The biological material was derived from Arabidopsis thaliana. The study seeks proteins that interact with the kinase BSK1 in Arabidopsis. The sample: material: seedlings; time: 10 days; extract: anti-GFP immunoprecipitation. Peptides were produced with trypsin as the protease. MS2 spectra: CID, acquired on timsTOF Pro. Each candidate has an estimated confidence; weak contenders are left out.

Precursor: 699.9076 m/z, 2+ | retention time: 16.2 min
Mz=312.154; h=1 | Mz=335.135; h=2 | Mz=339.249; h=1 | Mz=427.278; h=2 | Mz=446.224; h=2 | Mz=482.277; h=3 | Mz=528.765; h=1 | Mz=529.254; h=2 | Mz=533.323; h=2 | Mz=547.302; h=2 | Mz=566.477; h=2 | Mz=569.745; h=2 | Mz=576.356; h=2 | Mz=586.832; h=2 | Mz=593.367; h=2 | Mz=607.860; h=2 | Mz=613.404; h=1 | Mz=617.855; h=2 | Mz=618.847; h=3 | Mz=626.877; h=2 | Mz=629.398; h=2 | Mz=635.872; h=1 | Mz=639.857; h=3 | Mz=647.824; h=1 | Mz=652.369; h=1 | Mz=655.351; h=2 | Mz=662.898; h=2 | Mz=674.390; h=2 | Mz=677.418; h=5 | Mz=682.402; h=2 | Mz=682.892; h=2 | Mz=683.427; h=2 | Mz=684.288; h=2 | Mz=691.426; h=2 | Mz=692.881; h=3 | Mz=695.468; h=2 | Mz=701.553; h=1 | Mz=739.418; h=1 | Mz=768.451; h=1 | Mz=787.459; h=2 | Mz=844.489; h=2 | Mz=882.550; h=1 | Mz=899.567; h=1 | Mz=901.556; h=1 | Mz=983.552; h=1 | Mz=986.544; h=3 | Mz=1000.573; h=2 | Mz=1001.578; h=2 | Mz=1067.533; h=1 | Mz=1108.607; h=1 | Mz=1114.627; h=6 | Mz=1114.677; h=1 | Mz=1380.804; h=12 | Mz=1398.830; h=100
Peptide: K[Carbamidomethyl]VNTLIRPDGTK
Estimated probability: 0.25
Could also be: [Carbamidomethyl]-KVNTLIRPDGTK, 0.10
Too few site-determining ions to place the modification firmly.
Explained peaks (top candidate): 1000.573 -> y9; 1114.627 -> y10; 882.550 -> b7; 655.351 -> y6-H2O; 768.451 -> y7-H2O; 983.552 -> y9-NH3; 482.277 -> b4-H2O; 617.855 -> b11-H2O++; 1001.578 -> y9 iso1